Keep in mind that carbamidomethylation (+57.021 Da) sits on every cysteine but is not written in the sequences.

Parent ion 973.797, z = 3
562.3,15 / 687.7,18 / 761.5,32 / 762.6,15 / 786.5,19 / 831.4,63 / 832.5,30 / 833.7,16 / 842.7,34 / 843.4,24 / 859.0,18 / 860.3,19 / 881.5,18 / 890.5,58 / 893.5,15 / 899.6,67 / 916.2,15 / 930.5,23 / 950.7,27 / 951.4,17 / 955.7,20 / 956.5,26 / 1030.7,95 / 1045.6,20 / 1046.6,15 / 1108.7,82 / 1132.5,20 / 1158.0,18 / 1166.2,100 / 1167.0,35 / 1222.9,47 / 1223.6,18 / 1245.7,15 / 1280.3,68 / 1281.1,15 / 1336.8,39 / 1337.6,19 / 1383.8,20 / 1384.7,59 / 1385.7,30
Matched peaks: y18(3+) or y12(2+) 687.7 | b7 761.5 | b7 isotope 762.6 | y7 831.4 | y7 isotope 832.5 | y15(2+) 859.0 | b8 860.3 | y8 930.5 | y18(2+) 1030.7 | y9 1045.6 | y9 isotope 1046.6 | y20(2+) 1108.7 | y10 1132.5 | y21(2+) 1166.2 | y22(2+) 1222.9 | y11 1245.7 | y23(2+) 1280.3 | y24(2+) 1336.8
Likeliest peptide: CSLDLDGVVEDDEVKLSDVPANSEWK
Conf.: fairly confident, 90%
Molecular formula: C124H195N31O48S; Intensity explained: 55%; Cleavages seen: 13 of 25; Measured neutral mass: 2918.369 Da

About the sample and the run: The material is from Magallana gigas. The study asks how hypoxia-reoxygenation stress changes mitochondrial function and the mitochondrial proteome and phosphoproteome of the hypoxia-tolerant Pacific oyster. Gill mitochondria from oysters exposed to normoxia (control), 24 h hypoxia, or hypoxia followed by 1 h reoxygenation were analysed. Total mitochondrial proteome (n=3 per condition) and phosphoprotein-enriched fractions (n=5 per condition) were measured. Sample details: material: gill mitochondria; extract: phosphoprotein-enriched mitochondrial proteins. Cleaved with trypsin. Fragment masses are of low resolution, good to about 0.5 m/z.